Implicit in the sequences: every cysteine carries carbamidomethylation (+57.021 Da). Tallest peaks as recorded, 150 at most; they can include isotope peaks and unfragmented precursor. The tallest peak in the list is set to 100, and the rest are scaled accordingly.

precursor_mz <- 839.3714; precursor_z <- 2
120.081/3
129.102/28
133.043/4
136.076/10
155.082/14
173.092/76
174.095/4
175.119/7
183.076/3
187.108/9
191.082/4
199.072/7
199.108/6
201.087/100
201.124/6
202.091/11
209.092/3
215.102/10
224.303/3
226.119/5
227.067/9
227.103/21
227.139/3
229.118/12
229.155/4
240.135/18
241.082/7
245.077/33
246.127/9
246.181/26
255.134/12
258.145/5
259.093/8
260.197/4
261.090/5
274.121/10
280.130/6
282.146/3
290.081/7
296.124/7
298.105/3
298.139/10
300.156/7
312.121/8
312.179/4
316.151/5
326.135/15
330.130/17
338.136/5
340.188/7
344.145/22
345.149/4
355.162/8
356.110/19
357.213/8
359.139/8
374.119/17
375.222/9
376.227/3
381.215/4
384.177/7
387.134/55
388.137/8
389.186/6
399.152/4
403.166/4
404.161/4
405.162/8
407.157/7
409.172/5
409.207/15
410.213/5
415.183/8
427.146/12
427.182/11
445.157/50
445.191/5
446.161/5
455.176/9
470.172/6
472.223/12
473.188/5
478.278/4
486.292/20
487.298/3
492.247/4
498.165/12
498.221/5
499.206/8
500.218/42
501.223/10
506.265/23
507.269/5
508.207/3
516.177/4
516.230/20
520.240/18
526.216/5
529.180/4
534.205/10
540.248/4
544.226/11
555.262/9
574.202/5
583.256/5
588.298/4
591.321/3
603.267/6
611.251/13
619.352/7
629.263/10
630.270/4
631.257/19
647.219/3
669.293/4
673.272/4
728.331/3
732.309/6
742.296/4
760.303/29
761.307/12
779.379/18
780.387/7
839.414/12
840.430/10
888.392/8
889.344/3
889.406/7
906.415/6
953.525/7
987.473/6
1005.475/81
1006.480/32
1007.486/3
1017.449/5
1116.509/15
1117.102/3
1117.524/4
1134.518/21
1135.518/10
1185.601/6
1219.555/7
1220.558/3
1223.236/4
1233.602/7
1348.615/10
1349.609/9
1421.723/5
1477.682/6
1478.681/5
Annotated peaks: 246.181 (y2), 375.222 (y3), 506.265 (y4), 619.352 (y5), 779.379 (y6), 1005.475 (y8), 1134.518 (y9), 1348.615 (y11), 201.087 (b2), 330.130 (b3), 445.157 (b4), 544.226 (b5), 673.272 (b6), 229.155 (y2-NH3), 357.213 (y3-H2O), 987.473 (y8-H2O), 1116.509 (y9-H2O), 183.076 (b2-H2O), 312.121 (b3-H2O), 427.146 (b4-H2O), 526.216 (b5-H2O), 173.092 (a2), 516.230 (a5), 326.135 (int. EDV-H2O), 344.145 (int. EDV), 356.110 (int. EED-H2O), 374.119 (int. EED), 387.134 (int. PEC), 389.186 (int. MEK), 403.166 (int. ECI), 405.162 (int. CIM), 473.188 (int. EEDV), 500.218 (int. PECI), 516.177 (int. EPEC), 534.205 (int. ECIM), 631.257 (int. PECIM), 760.303 (int. PECIME), 133.043 (Imm-C(cam)), 174.095 (a2 M+1), 202.091 (b2 M+1), 345.149 (int. EDV M+1), 376.227 (y3 M+1), 388.137 (int. PEC M+1), 446.161 (b4 M+1), 501.223 (int. PECI M+1), 507.269 (y4 M+1), 761.307 (int. PECIME M+1), 780.387 (y6 M+1), 1006.480 (y8 M+1), 1007.486 (y8 M+2), 1135.518 (y9 M+1), 1349.609 (y11 M+1)
Interpretation: AEEDVEPECIMEKV
Est. probability: 99%
Formula: C69H112N16O28S2
Precursor error: +0.5 ppm
Share of listed intensity explained: 56%
Cleavages seen: 10 of 13
Organism: Homo sapiens
Precursor neutral mass: 1676.728 Da
Order not fixed by the main ion series: A1-E2, P7-E8, K13-V14

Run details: Species of origin: Homo sapiens. Conditions of this sample: clinical group: histologically normal; time: adult; material: monocytes; extract: basic reversed-phase peptide fractionation; method: basic reversed-phase fractionation, LTQ Orbitrap Elite; fraction: 09. Ion dissociation was performed by HCD.